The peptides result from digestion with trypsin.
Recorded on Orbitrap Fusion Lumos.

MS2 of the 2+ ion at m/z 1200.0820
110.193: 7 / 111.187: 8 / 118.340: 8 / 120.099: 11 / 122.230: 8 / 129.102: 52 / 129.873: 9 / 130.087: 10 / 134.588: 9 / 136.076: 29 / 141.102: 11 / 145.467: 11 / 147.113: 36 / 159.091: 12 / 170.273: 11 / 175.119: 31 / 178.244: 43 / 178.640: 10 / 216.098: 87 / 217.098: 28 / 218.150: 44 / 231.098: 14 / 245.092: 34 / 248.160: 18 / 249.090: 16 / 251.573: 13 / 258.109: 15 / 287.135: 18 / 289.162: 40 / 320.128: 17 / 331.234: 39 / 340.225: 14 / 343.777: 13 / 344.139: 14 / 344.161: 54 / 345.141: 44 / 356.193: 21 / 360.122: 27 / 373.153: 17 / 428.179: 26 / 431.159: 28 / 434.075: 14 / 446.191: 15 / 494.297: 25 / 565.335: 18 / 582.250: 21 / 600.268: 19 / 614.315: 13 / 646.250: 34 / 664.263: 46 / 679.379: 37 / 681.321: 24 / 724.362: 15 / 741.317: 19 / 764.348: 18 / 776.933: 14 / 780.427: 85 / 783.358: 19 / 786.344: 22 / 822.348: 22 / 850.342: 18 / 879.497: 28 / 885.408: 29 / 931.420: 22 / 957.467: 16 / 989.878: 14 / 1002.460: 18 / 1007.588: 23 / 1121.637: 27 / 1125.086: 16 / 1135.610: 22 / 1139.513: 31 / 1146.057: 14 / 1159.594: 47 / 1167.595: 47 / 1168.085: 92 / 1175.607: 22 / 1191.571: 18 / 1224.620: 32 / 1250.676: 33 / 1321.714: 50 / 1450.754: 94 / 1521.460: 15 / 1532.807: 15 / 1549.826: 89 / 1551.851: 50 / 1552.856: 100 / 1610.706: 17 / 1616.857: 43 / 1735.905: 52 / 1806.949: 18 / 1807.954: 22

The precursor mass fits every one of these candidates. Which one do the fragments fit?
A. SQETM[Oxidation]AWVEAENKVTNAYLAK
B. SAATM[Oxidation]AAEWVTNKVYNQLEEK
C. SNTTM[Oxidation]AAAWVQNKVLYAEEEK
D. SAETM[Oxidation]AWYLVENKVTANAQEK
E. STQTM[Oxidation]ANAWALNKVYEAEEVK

The peptide is SQETM[Oxidation]AWVEAENKVTNAYLAK (A). The b and y ions that match come to 21 for A, 1 for B, 1 for C, 1 for D and 2 for E.

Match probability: 0.99
Annotation:
1450.754  y13
1168.085  p-CH4SO 2+
1549.826  y14
216.098  b2
780.427  y7
1735.905  y15
129.102  y1-H2O
1321.714  y12
664.263  b6
218.150  y2
345.141  b3
331.234  y3
679.379  y6
147.113  y1
646.250  b6-H2O
1250.676  y11
136.076  imm Y
885.408  b8-CH4SO
879.497  y8
1121.637  y10
428.179  b4-H2O
494.297  y4
1007.588  y9
1807.954  y16 isotope
822.348  a7
786.344  b7-CH4SO
600.268  b6-CH4SO
287.135  internal-TNA
1191.571  p-NH3 2+
565.335  y5
1806.949  y16
850.342  b7
320.128  internal-TM[Oxidation]A
249.090  internal-TM[Oxidation]
258.109  internal-QE
1532.807  y14-NH3
446.191  b4
231.098  internal-ET
159.091  imm W
130.087  y1-NH3